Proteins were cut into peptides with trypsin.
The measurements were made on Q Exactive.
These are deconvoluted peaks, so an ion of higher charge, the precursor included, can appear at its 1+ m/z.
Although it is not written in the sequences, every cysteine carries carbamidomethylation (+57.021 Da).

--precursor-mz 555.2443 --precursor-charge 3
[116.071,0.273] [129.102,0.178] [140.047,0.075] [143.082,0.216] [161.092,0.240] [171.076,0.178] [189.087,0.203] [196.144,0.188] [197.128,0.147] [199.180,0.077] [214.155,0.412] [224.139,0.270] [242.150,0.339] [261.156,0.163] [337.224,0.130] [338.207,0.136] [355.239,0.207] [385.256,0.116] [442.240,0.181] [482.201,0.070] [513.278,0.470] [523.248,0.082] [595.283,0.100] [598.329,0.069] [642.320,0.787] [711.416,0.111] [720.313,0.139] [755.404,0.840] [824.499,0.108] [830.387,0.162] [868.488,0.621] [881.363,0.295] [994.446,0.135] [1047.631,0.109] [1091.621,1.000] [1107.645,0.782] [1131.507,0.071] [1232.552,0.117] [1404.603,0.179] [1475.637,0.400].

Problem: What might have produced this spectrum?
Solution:
1) STAGDTHLGGEDFDNK (confident)

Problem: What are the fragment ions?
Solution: y14 at 1475.637, y8 at 881.363, a2 at 161.092, b2 at 189.087, y13 at 1404.603, b2-H2O at 171.076, y1-H2O at 129.102, y2 at 261.156, y9 at 994.446, y11 at 1232.552, y4 at 523.248, y10 at 1131.507

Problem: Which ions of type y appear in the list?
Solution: y2, y4, y8, y9, y10, y11, y13 and y14.

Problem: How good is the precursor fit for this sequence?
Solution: theoretical_mz=555.2447; error=-0.7 ppm.

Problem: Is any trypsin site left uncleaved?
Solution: Count: 0.

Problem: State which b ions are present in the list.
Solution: b2.